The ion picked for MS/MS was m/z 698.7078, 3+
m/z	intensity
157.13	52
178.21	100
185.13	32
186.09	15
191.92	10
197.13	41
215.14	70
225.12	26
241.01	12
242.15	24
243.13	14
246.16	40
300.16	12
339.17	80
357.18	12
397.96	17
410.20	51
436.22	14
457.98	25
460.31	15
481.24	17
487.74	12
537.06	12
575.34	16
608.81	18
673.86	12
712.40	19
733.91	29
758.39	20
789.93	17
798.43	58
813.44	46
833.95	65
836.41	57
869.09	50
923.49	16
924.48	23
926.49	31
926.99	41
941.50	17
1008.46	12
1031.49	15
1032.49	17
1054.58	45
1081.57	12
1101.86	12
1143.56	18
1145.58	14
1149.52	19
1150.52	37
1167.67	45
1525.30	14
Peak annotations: 460.31 -> y4, 575.34 -> y5 +D, 712.40 -> y6 +H, 813.44 -> y7 +T, 941.50 -> y8 +Q, 1054.58 -> y9 +L, 1167.67 -> y10 +L, 733.91 -> y13^2+ +GEI, 798.43 -> y14^2+ +E, 833.95 -> y15^2+ +A, 926.49 -> y17^2+ +NA, 243.13 -> b2 +EI, 357.18 -> b3 +N, 923.49 -> y8-H2O, 924.48 -> y8-NH3, 225.12 -> b2-H2O, 339.17 -> b3-H2O, 410.20 -> b4-H2O, 481.24 -> b5-H2O, 215.14 -> a2, 186.09 -> NA internal, 242.15 -> LQ internal, 300.16 -> GEI internal, 926.99 -> y17^2+ iso1
Candidate: EINAAEGEILLQTHDLTVK [99%]
Modifications: none
Monoisotopic mass: 2093.1004 Da
Precursor mass error: +0.5 ppm
Matched intensity: 53%
Protein's organism: Mycolicibacterium smegmatis
Neutral mass: 2093.102 Da
Residues whose order the peaks leave open: E1-I2, G7-I9, L16-K19

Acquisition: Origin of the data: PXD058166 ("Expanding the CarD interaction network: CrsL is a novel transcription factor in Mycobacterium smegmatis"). Sampled organism(s): Mycolicibacterium smegmatis. Experimental condition: material: cells; genotype: wild type (untagged); time: stationary phase (24 h); medium: Middlebrook 7H9 with 0.2% glycerol and 0.05% Tween 80; extract: anti-FLAG immunoprecipitation eluate. Cleavage enzyme: trypsin. Fragmentation by HCD; spectra measured on Orbitrap Fusion Lumos.